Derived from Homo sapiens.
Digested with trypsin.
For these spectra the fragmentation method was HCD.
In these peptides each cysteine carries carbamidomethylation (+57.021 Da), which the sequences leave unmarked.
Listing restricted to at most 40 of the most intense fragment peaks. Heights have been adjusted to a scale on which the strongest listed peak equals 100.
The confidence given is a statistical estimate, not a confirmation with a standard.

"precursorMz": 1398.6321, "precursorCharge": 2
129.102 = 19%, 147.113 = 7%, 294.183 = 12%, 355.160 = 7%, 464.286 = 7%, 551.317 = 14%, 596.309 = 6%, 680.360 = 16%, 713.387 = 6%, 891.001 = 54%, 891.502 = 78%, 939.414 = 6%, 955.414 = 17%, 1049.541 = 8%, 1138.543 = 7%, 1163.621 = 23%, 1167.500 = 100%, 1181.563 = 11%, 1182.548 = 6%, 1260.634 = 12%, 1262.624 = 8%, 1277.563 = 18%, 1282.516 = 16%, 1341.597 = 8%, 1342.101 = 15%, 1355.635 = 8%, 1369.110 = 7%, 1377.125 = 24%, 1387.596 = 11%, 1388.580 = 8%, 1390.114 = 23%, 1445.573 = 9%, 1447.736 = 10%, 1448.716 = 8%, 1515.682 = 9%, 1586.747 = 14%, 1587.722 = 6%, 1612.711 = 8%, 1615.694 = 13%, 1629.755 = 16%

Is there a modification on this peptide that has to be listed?
Yes. Modification list: carbamylation on the N-terminus.

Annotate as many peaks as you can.
  147.11 y1
  294.18 y2
  464.29 y4
  551.32 y5
  680.36 y6
  955.41 y8
  1167.50 y10
  1282.52 y11
  1445.57 y12
  1615.69 y14
  1277.56 y23²⁺
  1341.60 y24²⁺
  1181.56 b11
  1629.76 b15
  129.10 y1-H2O
  1612.71 b15-NH3
  1390.11 precursor-NH3²⁺
  355.16 int PEGA
  1342.10 y24²⁺ M+1

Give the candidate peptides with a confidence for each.
[+43.0058]-AKPEGALQNNDGLYDPDCDESGLFK
Confidence in the match: 99%

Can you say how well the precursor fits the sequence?
That is an error of +5.4 ppm, since the calculated m/z is 1398.6245.